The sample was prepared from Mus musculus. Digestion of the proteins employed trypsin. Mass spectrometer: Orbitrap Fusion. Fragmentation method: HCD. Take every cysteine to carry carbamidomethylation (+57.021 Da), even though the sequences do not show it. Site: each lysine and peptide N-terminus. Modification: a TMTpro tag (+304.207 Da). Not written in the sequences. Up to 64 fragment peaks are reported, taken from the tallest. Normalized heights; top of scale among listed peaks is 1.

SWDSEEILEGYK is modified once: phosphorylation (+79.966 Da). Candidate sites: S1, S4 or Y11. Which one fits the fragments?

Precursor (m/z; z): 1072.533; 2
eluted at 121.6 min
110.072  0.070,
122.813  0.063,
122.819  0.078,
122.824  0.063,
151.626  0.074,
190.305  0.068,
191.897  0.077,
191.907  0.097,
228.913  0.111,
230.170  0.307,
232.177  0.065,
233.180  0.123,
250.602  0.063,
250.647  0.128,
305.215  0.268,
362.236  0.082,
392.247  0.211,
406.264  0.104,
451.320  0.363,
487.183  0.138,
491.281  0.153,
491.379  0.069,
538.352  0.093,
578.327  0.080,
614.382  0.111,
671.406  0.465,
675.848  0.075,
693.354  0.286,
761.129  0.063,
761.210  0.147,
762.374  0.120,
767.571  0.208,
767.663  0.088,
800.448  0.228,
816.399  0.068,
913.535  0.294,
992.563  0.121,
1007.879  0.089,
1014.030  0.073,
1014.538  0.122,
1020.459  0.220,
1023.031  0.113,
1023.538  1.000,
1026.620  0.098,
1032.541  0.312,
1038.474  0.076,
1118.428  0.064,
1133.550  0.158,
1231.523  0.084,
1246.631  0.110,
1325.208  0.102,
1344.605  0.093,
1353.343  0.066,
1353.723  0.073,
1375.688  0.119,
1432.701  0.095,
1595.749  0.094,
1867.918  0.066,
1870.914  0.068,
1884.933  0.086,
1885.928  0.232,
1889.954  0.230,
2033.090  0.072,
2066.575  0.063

Looking at b1 at 392.247 and b3 at 693.354, the match is with S4, not with S1. Fits S4, not Y11: y3 at 671.406, y4 at 800.448 and y5 at 913.535. With the modification at S4, the peptide reads SWDS(ph)EEILEGYK.

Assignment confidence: confident
Fragment assignments: 1023.538 = p-H3PO4²⁺, 671.406 = y3, 451.320 = y1, 913.535 = y5, 693.354 = b3, 305.215 = whole tag, 800.448 = y4, 1020.459 = b6-H3PO4, 392.247 = b1, 1133.550 = b7-H3PO4, 762.374 = b4-H3PO4, 614.382 = y2, 1246.631 = b8-H3PO4, 1026.620 = y6, 1432.701 = b10-H3PO4, 1595.749 = b11-H3PO4, 1344.605 = b8, 1231.523 = b7, 578.327 = b2, 1353.723 = y9-H3PO4, 1118.428 = b6